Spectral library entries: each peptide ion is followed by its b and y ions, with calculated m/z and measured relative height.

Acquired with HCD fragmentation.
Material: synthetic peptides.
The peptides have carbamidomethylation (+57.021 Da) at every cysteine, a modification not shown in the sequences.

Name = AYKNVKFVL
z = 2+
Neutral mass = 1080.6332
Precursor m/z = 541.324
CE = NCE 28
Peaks
• 132.102 — 26 (y1),
• 231.170 — 41 (y2),
• 235.108 — 28 (b2),
• 352.708 — 4 (b6^2),
• 363.203 — 8 (b3),
• 378.239 — 7 (y3),
• 424.274 — 96 (y7^2),
• 426.242 — 51 (b7^2),
• 475.777 — 100 (b8^2),
• 477.246 — 18 (b4),
• 505.805 — 35 (y8^2),
• 506.334 — 31 (y4),
• 576.314 — 47 (b5),
• 605.402 — 14 (y5),
• 704.409 — 27 (b6),
• 719.445 — 45 (y6),
• 847.540 — 51 (y7),
• 851.477 — 35 (b7),
• 950.546 — 18 (b8),
• 1010.603 — 2 (y8)

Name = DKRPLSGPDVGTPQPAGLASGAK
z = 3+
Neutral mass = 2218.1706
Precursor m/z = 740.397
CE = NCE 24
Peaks
• 147.113 — 1 (y1),
• 275.171 — 1 (y3),
• 362.203 — 2 (y4),
• 386.222 — 11 (y9^2),
• 400.230 — 2 (b3),
• 426.240 — 1 (b8^2),
• 433.241 — 3 (y5),
• 483.754 — 16 (b9^2),
• 498.777 — 100 (y11^2),
• 533.288 — 21 (b10^2),
• 549.301 — 9 (y12^2),
• 561.799 — 15 (b11^2),
• 610.367 — 2 (b5),
• 612.323 — 85 (b12^2),
• 627.346 — 3 (y14^2),
• 660.849 — 3 (b13^2),
• 674.383 — 2 (y8),
• 724.878 — 39 (b14^2),
• 754.421 — 2 (b7),
• 771.436 — 78 (y9),
• 808.923 — 3 (b16^2),
• 893.976 — 2 (b18^2),
• 899.495 — 5 (y10),
• 966.500 — 5 (b9),
• 996.547 — 59 (y11),
• 1065.569 — 4 (b10),
• 1097.595 — 3 (y12),
• 1122.590 — 5 (b11),
• 1154.616 — 8 (y13),
• 1223.638 — 29 (b12),
• 1253.685 — 2 (y14),
• 1448.749 — 2 (b14)

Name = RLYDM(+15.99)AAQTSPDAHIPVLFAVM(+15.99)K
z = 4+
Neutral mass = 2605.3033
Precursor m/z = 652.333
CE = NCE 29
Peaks
• 147.113 — 10 (y1),
• 217.132 — 4 (b3^2),
• 270.192 — 6 (b2),
• 294.148 — 19 (y2),
• 348.163 — 65 (b5^2),
• 383.681 — 33 (b6^2),
• 393.217 — 7 (y3),
• 419.200 — 17 (b7^2),
• 433.256 — 6 (b3),
• 460.767 — 21 (y8^2),
• 464.254 — 11 (y4),
• 483.229 — 5 (b8^2),
• 525.240 — 7 (b14^3),
• 533.753 — 10 (b9^2),
• 548.283 — 37 (b4),
• 590.647 — 2 (y16^3),
• 611.322 — 14 (y5),
• 678.871 — 4 (y12^2),
• 695.318 — 57 (b5),
• 724.406 — 14 (y6),
• 727.397 — 42 (y13^2),
• 766.355 — 100 (b6),
• 770.913 — 23 (y14^2),
• 787.357 — 2 (b14^2),
• 817.408 — 3 (y22^3),
• 821.437 — 41 (y15^2),
• 823.475 — 7 (y7),
• 837.392 — 43 (b7),
• 843.899 — 3 (b15^2),
• 885.466 — 20 (y16^2),
• 920.527 — 73 (y8),
• 920.985 — 9 (y17^2),
• 965.451 — 11 (b8),
• 1170.670 — 3 (y10),
• 1241.708 — 2 (y11)

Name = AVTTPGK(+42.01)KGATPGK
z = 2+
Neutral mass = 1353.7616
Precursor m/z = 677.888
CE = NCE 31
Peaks
• 147.113 — 4 (y1),
• 171.113 — 27 (b2),
• 204.134 — 5 (y2),
• 272.160 — 11 (b3),
• 301.187 — 62 (y3),
• 373.208 — 4 (b4),
• 402.235 — 3 (y4),
• 443.261 — 4 (y9^2),
• 491.788 — 60 (y10^2),
• 530.293 — 5 (y6),
• 542.311 — 27 (y11^2),
• 592.835 — 24 (y12^2),
• 642.370 — 3 (y13^2),
• 658.388 — 10 (y7),
• 885.515 — 4 (y9),
• 982.568 — 100 (y10),
• 1054.589 — 18 (b11),
• 1083.616 — 15 (y11),
• 1184.663 — 13 (y12)

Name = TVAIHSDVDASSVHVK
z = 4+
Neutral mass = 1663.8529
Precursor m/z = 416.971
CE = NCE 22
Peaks
• 147.113 — 7 (y1),
• 201.123 — 30 (b2),
• 246.181 — 4 (y2),
• 272.160 — 1 (b3),
• 285.174 — 3 (y5^2),
• 328.690 — 13 (y6^2),
• 364.208 — 11 (y7^2),
• 383.240 — 6 (y3),
• 421.722 — 6 (y8^2),
• 427.546 — 13 (y12^3),
• 465.241 — 8 (y13^3),
• 469.733 — 2 (b9^2),
• 471.256 — 3 (y9^2),
• 473.900 — 3 (b14^3),
• 482.309 — 7 (y4),
• 488.920 — 100 (y14^3),
• 521.942 — 16 (y15^3),
• 569.341 — 19 (y5),
• 572.286 — 5 (y11^2),
• 640.815 — 15 (y12^2),
• 641.817 — 4 (b13^2),
• 656.373 — 26 (y6),
• 697.357 — 2 (y13^2),
• 727.410 — 9 (y7),
• 842.437 — 4 (y8)